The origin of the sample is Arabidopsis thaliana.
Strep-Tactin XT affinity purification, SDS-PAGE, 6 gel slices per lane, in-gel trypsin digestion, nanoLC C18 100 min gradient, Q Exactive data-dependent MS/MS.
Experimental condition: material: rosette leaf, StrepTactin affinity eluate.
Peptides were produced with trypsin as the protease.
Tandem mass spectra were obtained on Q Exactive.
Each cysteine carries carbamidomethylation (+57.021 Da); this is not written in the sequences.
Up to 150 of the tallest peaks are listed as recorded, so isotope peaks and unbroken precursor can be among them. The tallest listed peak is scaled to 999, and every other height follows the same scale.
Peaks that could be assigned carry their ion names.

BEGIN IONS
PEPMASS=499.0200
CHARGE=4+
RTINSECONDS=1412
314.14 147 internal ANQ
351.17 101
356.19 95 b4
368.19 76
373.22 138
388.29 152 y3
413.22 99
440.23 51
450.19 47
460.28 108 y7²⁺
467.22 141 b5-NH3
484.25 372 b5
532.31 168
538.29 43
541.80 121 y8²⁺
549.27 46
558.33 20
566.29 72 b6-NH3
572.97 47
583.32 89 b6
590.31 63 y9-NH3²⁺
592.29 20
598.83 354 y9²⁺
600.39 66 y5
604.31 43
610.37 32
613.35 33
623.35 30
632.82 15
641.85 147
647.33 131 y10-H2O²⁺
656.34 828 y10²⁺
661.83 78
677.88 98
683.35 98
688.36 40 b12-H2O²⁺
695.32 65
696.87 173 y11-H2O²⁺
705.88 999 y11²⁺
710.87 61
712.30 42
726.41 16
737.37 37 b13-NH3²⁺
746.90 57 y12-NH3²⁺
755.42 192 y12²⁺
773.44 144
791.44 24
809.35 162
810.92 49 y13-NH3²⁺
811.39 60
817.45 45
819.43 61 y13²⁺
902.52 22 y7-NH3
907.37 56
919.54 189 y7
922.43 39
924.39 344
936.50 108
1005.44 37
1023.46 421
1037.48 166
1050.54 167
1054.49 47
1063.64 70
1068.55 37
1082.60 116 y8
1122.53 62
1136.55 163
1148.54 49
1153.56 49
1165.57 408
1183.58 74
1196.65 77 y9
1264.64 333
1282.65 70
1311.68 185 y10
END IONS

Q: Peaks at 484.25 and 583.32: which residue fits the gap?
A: Measured gap 99.07 versus residue mass 99.07: a match to valine (V).

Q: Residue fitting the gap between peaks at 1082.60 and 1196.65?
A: Taking the difference yields 114.05, in agreement with asparagine (N), residue mass 114.04.

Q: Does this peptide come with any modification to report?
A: No modification to report.

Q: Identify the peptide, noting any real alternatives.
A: AVANQVVDNYYRPDLKK
Reliability: 0.99